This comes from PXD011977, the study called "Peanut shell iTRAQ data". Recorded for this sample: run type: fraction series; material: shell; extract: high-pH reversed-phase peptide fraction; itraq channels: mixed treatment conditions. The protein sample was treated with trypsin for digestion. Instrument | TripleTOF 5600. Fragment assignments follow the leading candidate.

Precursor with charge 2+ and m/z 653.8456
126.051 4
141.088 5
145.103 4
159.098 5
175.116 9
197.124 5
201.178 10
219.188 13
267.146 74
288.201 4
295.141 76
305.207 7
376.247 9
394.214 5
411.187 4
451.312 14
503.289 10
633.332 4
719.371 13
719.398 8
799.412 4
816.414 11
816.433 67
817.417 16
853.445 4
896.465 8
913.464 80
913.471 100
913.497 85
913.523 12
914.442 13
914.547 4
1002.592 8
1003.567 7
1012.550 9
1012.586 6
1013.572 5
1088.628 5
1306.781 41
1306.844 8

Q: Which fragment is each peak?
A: 175.116 y(1) +R | 288.201 y(2) +L | 503.289 y(4) +QS | 719.371 y(6) +SE | 816.414 y(7) +P | 913.471 y(8) +P | 1012.550 y(9) +V | 295.141 b(2) +FF | 394.214 b(3) +V | 896.465 y(8)-NH3 | 914.442 b(8)-H2O | 267.146 a(2) | 411.187 internal-PPSE

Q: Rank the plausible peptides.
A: {"FFVPPSEQSLR": "almost certain, 99%"}

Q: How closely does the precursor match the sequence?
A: Compared with the calculated m/z (653.8431), the error amounts to +3.8 ppm.

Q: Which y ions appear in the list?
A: y1, y2, y4, y6, y7, y8 and y9.